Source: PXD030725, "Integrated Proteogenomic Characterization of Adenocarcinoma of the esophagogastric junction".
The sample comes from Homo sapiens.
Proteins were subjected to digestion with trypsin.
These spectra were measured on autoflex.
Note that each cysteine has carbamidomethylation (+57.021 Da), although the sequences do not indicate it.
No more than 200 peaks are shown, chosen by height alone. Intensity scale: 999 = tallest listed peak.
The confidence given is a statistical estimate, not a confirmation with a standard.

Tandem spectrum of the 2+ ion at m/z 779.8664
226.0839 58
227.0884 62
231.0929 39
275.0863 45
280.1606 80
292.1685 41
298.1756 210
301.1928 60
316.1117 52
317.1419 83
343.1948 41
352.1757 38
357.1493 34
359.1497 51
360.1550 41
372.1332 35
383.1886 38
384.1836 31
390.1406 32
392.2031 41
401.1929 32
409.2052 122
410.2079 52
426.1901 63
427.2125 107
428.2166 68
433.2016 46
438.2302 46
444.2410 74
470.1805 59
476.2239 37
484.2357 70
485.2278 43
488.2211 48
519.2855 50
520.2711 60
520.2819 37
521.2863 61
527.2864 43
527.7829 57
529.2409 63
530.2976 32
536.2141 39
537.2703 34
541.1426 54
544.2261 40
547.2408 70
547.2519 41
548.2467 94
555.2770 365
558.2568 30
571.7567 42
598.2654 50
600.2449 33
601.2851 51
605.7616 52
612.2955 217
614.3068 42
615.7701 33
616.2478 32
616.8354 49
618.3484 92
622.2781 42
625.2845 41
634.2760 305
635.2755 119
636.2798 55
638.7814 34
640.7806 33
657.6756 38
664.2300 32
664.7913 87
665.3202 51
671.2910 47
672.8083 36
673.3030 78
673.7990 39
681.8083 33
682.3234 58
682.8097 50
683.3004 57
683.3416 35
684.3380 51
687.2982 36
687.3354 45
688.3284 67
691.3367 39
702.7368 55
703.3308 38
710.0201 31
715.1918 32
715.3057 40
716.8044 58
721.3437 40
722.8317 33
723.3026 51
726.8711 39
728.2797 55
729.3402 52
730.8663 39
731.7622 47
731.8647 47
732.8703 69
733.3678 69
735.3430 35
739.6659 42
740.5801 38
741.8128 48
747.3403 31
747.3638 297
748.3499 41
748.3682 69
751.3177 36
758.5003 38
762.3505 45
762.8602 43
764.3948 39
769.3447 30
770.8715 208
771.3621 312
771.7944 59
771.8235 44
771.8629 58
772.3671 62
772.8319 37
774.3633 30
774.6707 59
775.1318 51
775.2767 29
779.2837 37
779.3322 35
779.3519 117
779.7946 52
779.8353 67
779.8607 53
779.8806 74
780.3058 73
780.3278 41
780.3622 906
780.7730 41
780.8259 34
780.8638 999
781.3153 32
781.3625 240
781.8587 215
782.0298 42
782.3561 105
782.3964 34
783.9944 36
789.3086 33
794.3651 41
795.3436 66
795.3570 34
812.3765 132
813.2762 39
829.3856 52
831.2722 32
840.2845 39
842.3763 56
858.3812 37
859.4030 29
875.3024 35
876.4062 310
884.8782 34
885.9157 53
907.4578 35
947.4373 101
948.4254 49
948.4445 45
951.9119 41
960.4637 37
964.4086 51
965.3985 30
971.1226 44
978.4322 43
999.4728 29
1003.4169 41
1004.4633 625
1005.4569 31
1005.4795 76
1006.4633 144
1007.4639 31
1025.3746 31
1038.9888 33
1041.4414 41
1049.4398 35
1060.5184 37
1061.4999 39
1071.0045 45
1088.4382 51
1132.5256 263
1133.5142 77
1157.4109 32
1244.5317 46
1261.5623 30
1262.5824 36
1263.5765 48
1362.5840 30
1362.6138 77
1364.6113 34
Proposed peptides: {"[Delta:H(2)C(2)]-AVTEQGAELSNEER": 0.90}
Monoisotopic mass: 1557.7271 Da
Precursor error: -5.7 ppm
Intensity explained: 35%
Source protein: 14-3-3 protein theta (YWHAQ, P27348)
Organism: Homo sapiens
Order not shown by the fragments: A1-V2, E12-R14
Peak annotations:
y3 433.20
y4 547.25
y5 634.28
y6 747.36
y7 876.41
y8 947.44
y9 1004.46
y10 1132.53
y11 1261.56
y12 1362.61
y12(2+) 681.81
b3 298.18
b4 427.21
b5 555.28
b6 612.30
b7 683.34
b8 812.38
y4-H2O 529.24
y6-H2O 729.34
y7-H2O 858.38
y10-NH3(2+) 558.26
y11-NH3 1244.53
y11-H2O(2+) 622.28
y12-H2O(2+) 672.81
y12-NH3(2+) 673.30
y13-NH3(2+) 722.83
b3-H2O 280.16
b4-H2O 409.21
b5-H2O 537.27
b7-H2O 665.32
b8-H2O 794.37
b8-NH3 795.34
b9-H2O 907.46
parent-H2O(2+) 770.87
parent-NH3(2+) 771.36
b4-H2O+i 410.21
y5+i 635.28
y5+2i 636.28
y12-NH3(2+)+i 673.80
y6+i 748.37
parent-NH3(2+)+i 771.86
parent-NH3(2+)+2i 772.37
y8+i 948.44